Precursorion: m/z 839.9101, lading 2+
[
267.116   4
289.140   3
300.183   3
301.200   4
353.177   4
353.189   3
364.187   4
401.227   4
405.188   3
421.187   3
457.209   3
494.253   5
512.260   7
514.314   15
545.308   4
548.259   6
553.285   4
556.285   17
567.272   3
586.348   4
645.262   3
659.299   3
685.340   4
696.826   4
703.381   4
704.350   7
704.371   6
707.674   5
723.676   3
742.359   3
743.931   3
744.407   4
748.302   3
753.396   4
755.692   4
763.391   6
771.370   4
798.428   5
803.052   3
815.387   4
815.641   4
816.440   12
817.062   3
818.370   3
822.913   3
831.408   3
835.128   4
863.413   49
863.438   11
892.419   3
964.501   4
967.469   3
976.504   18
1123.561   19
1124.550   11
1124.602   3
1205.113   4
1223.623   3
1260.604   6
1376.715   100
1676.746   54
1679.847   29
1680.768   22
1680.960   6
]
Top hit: SSQPGVFIPNEFSNR
Est. probability: 90%
Mods: none
Share of listed intensity explained: 42%
Bonds covered: 5 of 14
Neutral mass: 1677.806 Da
Stretches of unproven order: S1-Q3, P4-G5, P9-R15
Annotation: internal-PGVF (401.23); b5 (457.21); y9-H2O²⁺ (553.29); b6 (556.29); b7-H2O (685.34); b8-H2O (798.43); b8 (816.44); p-NH3²⁺ (831.41); y7 (863.41); y8 (976.50); y9 (1123.56); y12 (1376.72)

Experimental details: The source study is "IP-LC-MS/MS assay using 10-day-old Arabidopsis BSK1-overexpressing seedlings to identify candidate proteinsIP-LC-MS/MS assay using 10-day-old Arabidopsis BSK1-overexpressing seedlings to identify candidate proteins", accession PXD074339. The sample material stems from Arabidopsis thaliana. Recorded for this sample: material: seedlings; time: 10 days; extract: anti-GFP immunoprecipitation. The enzyme used for digestion was trypsin. Fragmentation was carried out by CID, with timsTOF Pro as the instrument.